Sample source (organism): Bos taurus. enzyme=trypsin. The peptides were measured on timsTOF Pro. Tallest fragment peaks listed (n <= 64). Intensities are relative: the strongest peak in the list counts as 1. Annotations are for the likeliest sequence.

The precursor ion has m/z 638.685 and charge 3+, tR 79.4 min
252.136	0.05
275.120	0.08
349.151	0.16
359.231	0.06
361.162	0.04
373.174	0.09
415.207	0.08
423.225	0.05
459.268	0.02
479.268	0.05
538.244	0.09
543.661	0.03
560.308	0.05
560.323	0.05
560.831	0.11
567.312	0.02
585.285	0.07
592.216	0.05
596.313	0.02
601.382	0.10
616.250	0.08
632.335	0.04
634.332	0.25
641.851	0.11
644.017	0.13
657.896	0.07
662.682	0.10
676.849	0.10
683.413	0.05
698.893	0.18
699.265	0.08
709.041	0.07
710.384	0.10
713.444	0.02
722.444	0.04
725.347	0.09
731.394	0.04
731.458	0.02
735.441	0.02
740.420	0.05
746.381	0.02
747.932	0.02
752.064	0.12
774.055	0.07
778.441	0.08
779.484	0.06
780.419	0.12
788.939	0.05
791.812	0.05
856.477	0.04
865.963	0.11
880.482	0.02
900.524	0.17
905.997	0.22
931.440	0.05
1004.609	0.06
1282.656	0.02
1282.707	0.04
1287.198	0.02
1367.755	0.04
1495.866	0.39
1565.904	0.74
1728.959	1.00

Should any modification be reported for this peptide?
Modifications to report: none.

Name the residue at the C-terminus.
K, lysine.

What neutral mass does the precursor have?
(m/z − 1.00728) × 3 = 1913.033 Da.

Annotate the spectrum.
mz,ion
349.151,b3+
423.225,y3+
560.323,y9++
632.335,b6+
641.851,y10++
747.932,y12++
778.441,y6+
856.477,y14-NH3++
1004.609,y8+
1282.707,y10+
1565.904,y13+
1728.959,y14+

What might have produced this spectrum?
NAYAVLYDIILKNFEK [99%]

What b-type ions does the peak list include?
b3 and b6.

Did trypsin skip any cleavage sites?
It contains 1, located after K12.